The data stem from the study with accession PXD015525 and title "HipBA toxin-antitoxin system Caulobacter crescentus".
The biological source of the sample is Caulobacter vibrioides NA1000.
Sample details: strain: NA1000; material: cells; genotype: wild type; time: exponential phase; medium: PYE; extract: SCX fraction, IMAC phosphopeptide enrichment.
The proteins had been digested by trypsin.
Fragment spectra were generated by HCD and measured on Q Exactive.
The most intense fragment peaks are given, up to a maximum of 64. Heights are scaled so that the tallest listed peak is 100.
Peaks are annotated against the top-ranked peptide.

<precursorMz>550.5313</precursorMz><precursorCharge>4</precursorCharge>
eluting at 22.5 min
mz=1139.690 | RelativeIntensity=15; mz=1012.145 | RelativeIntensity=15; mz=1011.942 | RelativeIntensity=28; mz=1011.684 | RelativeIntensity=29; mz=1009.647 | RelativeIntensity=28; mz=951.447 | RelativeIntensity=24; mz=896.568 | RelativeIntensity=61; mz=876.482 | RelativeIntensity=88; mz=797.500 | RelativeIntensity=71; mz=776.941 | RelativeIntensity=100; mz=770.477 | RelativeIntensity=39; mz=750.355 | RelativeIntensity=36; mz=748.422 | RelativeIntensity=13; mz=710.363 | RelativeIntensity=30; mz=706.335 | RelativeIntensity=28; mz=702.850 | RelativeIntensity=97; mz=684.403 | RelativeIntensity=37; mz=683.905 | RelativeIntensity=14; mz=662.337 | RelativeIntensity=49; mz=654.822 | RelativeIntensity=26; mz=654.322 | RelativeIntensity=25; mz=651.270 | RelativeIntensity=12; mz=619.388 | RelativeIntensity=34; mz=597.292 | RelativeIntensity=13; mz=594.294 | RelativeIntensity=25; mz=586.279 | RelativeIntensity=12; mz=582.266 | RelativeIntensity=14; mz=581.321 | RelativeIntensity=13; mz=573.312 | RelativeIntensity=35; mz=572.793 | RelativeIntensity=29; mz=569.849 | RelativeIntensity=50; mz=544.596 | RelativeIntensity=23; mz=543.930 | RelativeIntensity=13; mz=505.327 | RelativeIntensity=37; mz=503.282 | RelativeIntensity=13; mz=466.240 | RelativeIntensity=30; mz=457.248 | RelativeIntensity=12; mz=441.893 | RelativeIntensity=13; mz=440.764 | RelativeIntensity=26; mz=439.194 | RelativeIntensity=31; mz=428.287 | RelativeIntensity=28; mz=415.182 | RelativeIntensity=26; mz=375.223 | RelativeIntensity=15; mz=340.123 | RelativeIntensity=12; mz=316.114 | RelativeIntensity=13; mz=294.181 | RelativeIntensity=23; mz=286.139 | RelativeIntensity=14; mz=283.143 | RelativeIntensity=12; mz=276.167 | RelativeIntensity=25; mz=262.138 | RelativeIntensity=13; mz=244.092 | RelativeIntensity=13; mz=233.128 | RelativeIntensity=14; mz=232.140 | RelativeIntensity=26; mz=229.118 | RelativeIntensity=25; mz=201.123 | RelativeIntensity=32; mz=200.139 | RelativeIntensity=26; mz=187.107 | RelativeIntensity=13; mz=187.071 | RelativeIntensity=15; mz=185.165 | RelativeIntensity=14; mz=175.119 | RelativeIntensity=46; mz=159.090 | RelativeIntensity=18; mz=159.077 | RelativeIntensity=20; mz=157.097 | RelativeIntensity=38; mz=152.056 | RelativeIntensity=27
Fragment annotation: y2 (262.138), y3 (375.223), y4 (503.282), y7 (876.482), b2 (200.139), b6 (706.335)
Matches:
* AKYDLDM[+15.9949]NEVKPYLQLDK | 90%
Modified residues: oxidation on M7
Calculated mass: 2198.0929 Da
Precursor error: +1.4 ppm
Matched intensity: 10%
Cleavages seen: 6 of 17
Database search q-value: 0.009
Organism: Caulobacter vibrioides
Likely co-fragmented peptide: VGEEVEIVGIRPVQK, charge 3, m/z 551.32; its peaks: b2 (157.097), b3 (286.139), b4 (415.182), y7 (797.500), y8 (896.568), y9 (1009.647)